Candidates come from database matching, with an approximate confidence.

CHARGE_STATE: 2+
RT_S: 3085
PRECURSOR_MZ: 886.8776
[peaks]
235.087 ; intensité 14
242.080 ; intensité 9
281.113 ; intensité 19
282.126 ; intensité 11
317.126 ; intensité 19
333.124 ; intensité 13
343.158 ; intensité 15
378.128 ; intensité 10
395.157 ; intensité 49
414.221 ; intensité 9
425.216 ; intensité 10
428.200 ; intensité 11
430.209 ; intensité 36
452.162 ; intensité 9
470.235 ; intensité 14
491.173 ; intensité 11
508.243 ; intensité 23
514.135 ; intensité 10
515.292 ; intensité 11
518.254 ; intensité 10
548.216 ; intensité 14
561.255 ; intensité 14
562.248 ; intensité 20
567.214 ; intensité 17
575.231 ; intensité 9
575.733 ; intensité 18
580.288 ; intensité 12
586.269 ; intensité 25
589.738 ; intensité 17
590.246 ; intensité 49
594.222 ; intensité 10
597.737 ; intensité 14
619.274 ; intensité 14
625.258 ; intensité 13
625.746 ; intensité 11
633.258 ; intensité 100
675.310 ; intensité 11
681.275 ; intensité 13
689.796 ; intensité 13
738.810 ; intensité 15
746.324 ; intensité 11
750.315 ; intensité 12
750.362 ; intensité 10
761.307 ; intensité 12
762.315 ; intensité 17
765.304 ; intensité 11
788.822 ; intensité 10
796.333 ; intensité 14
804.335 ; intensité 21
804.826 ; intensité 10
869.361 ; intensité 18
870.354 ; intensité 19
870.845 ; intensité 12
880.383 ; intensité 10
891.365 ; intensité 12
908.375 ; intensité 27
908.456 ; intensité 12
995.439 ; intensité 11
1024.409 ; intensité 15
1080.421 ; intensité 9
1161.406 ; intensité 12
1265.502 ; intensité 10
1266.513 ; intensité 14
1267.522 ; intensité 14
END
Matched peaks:
ion	m/z
y2	281.113
y3	395.157
y4	508.243
b3	317.126
b4	430.209
b5	590.246
b7	761.307
b8	908.375
b10	1080.421
b12	1265.502
y3-NH3	378.128
y5-NH3	562.248
y6-H2O	675.310
a8	880.383
internal-LND	343.158
internal-C[Carbamidomethyl]GLC[Carbamidomethyl]	491.173
b12 isotope	1266.513
b12 2nd isotope	1267.522
Candidate: VC[Carbamidomethyl]GLC[Carbamidomethyl]GNFDGNALNDF
Confidence in the match: very high
Calculated mass: 1771.7294 Da; Backbone bonds with an ion: 9 of 15; Precursor neutral mass: 1771.741 Da; Residues whose order the peaks leave open: V1-G3, G6-N7, D9-G10, N11-A12, D15-F16

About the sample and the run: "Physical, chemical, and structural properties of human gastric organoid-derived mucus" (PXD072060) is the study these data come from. The study's record names Homo sapiens and Sus scrofa domesticus. Protease used: trypsin. Acquisition instrument: Bruker Daltonics timsTOF series.